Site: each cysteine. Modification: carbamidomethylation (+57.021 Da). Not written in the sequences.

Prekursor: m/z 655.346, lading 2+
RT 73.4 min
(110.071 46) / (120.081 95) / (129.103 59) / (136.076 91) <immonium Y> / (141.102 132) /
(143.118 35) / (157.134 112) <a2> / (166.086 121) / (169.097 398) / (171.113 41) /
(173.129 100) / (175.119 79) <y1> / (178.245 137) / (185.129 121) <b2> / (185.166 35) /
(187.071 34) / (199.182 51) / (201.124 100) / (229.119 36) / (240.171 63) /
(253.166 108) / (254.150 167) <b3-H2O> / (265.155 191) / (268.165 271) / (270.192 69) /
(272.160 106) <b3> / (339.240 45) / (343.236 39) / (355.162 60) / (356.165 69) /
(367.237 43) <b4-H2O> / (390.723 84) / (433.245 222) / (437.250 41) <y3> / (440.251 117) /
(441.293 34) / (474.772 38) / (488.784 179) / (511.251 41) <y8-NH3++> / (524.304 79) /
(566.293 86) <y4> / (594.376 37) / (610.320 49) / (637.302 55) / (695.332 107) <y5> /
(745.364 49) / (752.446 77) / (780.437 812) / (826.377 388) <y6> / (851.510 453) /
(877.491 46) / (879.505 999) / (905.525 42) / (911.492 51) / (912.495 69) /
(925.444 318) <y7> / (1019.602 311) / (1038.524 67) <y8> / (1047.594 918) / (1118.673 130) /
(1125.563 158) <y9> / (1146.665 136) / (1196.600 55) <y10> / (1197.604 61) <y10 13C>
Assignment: LASLVMEEVYR, high, 99%
Source protein: Putative gluconeogenesis factor (Moth_0259, Q2RLU5)
Protein positions: 414-424
Observed mass: 1308.677 Da

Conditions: The sample under study is from Moorella thermoacetica ATCC 39073. Conditions of this sample: strain: ATCC 39073. Proteins were digested with trypsin. The instrument was Orbitrap Fusion Lumos, and the fragmentation method was HCD.